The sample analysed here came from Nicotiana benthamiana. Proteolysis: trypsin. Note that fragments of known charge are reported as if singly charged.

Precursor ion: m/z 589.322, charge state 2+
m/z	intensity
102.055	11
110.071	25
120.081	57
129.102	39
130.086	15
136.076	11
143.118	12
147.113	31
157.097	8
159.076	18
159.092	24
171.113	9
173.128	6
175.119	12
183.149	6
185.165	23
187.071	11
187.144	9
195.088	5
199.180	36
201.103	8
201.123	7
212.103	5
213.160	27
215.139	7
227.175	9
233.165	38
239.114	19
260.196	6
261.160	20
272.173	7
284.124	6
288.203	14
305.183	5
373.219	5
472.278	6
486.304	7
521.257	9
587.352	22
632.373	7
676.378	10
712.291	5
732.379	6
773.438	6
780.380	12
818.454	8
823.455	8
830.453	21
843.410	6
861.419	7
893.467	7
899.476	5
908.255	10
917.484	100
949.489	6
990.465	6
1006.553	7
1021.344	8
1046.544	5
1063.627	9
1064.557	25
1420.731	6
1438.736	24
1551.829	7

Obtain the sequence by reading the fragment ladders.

Precursor at m/z 589.322 and 2+, hence neutral mass 1176.629 Da.

The y-ion series, read from the C-terminus, with a start of 19.018 (water plus a proton):
y1 175.119: +156.101 = R
y2 272.173: +97.054 = P
y3 373.219: +101.046 = T
y4 486.304: +113.085 = L/I
y5 587.352: +101.048 = T
y6 773.438: +186.086 = W
y7 830.453: +57.015 = G
y8 917.484: +87.031 = S
y9 1064.557: +147.073 = F
From the last y ion to the intact peptide (MH+): 113.08 = L/I

So the match is IFSGWTLTPR, and its mass works out to 1176.629 Da. The masses do not tell L from I, so that choice is not read from the ladders.

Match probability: 0.99
Fragment assignments: 120.081 [Imm-F], 159.092 [Imm-W], 175.119 [y1], 233.165 [a2], 261.160 [b2], 272.173 [y2], 373.219 [y3], 486.304 [y4], 587.352 [y5], 773.438 [y6], 830.453 [y7], 899.476 [y8-H2O], 917.484 [y8], 1046.544 [y9-H2O], 1064.557 [y9]